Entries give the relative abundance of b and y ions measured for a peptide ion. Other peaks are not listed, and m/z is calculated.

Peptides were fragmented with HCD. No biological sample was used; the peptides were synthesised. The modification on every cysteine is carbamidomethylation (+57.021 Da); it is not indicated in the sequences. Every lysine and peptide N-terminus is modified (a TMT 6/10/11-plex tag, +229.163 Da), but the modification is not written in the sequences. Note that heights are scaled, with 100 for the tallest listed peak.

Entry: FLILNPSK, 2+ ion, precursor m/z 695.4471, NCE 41
(376.276, 30.0) = y1
(377.239, 84.0) = b1
(463.308, 12.0) = y2
(490.323, 100.0) = b2
(560.361, 92.0) = y3
(603.407, 61.0) = b3
(674.403, 31.0) = y4
(716.491, 26.0) = b4
(787.488, 18.0) = y5
(830.534, 18.0) = b5
(900.572, 7.0) = y6
(1013.656, 5.0) = y7

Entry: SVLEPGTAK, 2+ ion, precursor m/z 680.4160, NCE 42
(317.202, 57.0) = b1
(376.276, 52.0) = y1
(416.271, 63.0) = b2
(447.313, 19.0) = y2
(529.355, 46.0) = b3
(548.361, 7.0) = y3
(605.382, 9.0) = y4
(658.397, 57.0) = b4
(702.435, 100.0) = y5
(812.472, 3.0) = b6
(831.477, 9.0) = y6
(913.519, 4.0) = b7
(944.561, 7.0) = y7
(984.556, 5.0) = b8
(1043.630, 3.0) = y8

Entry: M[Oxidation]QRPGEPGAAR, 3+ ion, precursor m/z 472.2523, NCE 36
(175.119, 52.0) = y1
(236.137, 25.0) = y5(2+)
(246.156, 2.0) = y2
(317.193, 4.0) = y3
(331.186, 6.0) = b3(2+)
(374.215, 14.0) = y4
(377.206, 5.0) = b1
(377.696, 9.0) = y8(2+)
(455.746, 6.0) = y9(2+)
(471.267, 100.0) = y5
(472.745, 13.0) = b6(2+)
(505.264, 6.0) = b2
(519.776, 27.0) = y10(2+)
(549.782, 8.0) = b8(2+)
(585.300, 10.0) = b9(2+)
(600.310, 6.0) = y6
(620.819, 4.0) = b10(2+)
(657.331, 10.0) = y7
(754.384, 54.0) = y8

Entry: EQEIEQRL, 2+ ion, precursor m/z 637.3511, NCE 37
(132.102, 4.0) = y1
(288.203, 8.0) = y2
(359.213, 37.0) = b1
(416.262, 92.0) = y3
(487.271, 24.0) = b2
(545.304, 15.0) = y4
(571.804, 33.0) = b7(2+)
(616.314, 100.0) = b3
(658.388, 22.0) = y5
(729.398, 58.0) = b4
(787.431, 8.0) = y6
(858.441, 79.0) = b5
(915.489, 23.0) = y7
(986.499, 16.0) = b6

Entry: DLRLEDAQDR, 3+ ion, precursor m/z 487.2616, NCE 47
(175.119, 99.0) = y1
(290.146, 8.0) = y2
(307.695, 16.0) = b3(2+)
(345.197, 100.0) = b1
(364.237, 2.0) = b4(2+)
(418.204, 7.0) = y3
(428.758, 8.0) = b5(2+)
(458.281, 22.0) = b2
(486.272, 40.0) = b6(2+)
(489.242, 47.0) = y4
(501.752, 2.0) = y8(2+)
(521.790, 3.0) = b7(2+)
(558.294, 7.0) = y9(2+)
(585.819, 2.0) = b8(2+)
(604.269, 14.0) = y5
(643.333, 2.0) = b9(2+)
(733.311, 9.0) = y6
(846.395, 9.0) = y7

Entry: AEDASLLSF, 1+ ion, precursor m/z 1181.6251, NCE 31
(166.086, 1.0) = y1
(301.207, 11.0) = b1
(430.250, 16.0) = b2
(545.277, 83.0) = b3
(616.314, 38.0) = b4
(703.346, 100.0) = b5
(816.430, 97.0) = b6
(929.514, 74.0) = b7
(1016.546, 29.0) = b8

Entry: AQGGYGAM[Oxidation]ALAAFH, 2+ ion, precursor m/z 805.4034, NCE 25
(156.077, 100.0) = y1
(301.207, 7.0) = b1
(303.145, 57.0) = y2
(374.182, 26.0) = y3
(429.266, 6.0) = b2
(445.219, 21.0) = y4
(486.287, 2.0) = b3
(543.309, 2.0) = b4
(558.303, 5.0) = y5
(629.341, 3.0) = y6
(706.372, 6.0) = b5
(763.394, 4.0) = b6
(776.376, 1.0) = y7
(834.431, 9.0) = b7
(904.435, 1.0) = y9
(981.466, 6.0) = b8
(1052.503, 11.0) = b9
(1165.587, 11.0) = b10
(1181.541, 1.0) = y12
(1236.624, 12.0) = b11
(1307.661, 20.0) = b12
(1454.730, 19.0) = b13

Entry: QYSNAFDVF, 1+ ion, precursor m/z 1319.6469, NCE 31
(358.229, 28.0) = b1
(521.292, 19.0) = b2
(608.324, 16.0) = b3
(722.367, 33.0) = b4
(793.404, 33.0) = b5
(940.473, 18.0) = b6
(1055.500, 100.0) = b7
(1154.568, 25.0) = b8

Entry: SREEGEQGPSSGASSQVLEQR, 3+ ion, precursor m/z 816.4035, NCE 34
(175.119, 65.4) = y1
(303.178, 69.2) = y2
(366.198, 23.1) = b4(2+)
(459.230, 34.6) = b6(2+)
(545.304, 57.7) = y4
(551.770, 69.2) = b8(2+)
(600.296, 19.2) = b9(2+)
(644.373, 26.9) = y5
(673.339, 23.1) = y13(2+)
(687.328, 30.8) = b11(2+)
(715.839, 26.9) = b12(2+)
(751.358, 61.5) = b13(2+)
(794.874, 26.9) = b14(2+)
(838.390, 23.1) = b15(2+)
(859.463, 23.1) = y7
(902.419, 80.8) = b16(2+)
(946.495, 100.0) = y8
(951.953, 30.8) = b17(2+)
(1017.532, 23.1) = y9
(1073.016, 23.1) = b19(2+)
(1074.554, 100.0) = y10
(1102.533, 26.9) = b8
(1161.586, 65.4) = y11

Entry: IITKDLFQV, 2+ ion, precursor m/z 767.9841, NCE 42
(118.086, 1.0) = y1
(246.145, 2.0) = y2
(343.254, 53.0) = b1
(456.338, 26.0) = b2
(457.826, 5.0) = b4(2+)
(515.339, 100.0) = b5(2+)
(557.386, 10.0) = b3
(571.881, 21.0) = b6(2+)
(645.415, 11.0) = b7(2+)
(709.445, 4.0) = b8(2+)
(978.582, 3.0) = y6
(1029.671, 6.0) = b5
(1079.630, 3.0) = y7
(1142.755, 1.0) = b6
(1192.714, 4.0) = y8

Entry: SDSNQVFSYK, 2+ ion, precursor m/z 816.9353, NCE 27
(317.202, 24.1) = b1
(376.276, 62.9) = y1
(432.229, 100.0) = b2
(519.261, 13.0) = b3
(539.339, 29.6) = y2
(626.371, 42.6) = y3
(633.304, 14.8) = b4
(761.363, 27.8) = b5
(773.440, 42.6) = y4
(860.431, 27.8) = b6
(872.508, 13.0) = y5
(1000.567, 3.7) = y6
(1007.500, 14.8) = b7
(1094.532, 7.4) = b8
(1201.641, 16.7) = y8
(1316.668, 1.9) = y9

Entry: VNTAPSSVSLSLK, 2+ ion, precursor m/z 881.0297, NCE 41
(329.239, 71.0) = b1
(376.276, 83.0) = y1
(443.282, 81.0) = b2
(489.360, 35.0) = y2
(544.329, 100.0) = b3
(576.392, 55.0) = y3
(615.366, 79.0) = b4
(689.476, 19.0) = y4
(712.419, 3.0) = b5
(776.508, 41.0) = y5
(799.451, 11.0) = b6
(875.576, 9.0) = y6
(886.483, 22.0) = b7
(962.608, 10.0) = y7
(985.552, 10.0) = b8
(1049.640, 7.0) = y8
(1072.584, 12.0) = b9
(1146.693, 37.0) = y9
(1185.668, 3.0) = b10
(1217.730, 5.0) = y10
(1272.700, 3.0) = b11
(1318.778, 2.0) = y11
(1432.821, 3.0) = y12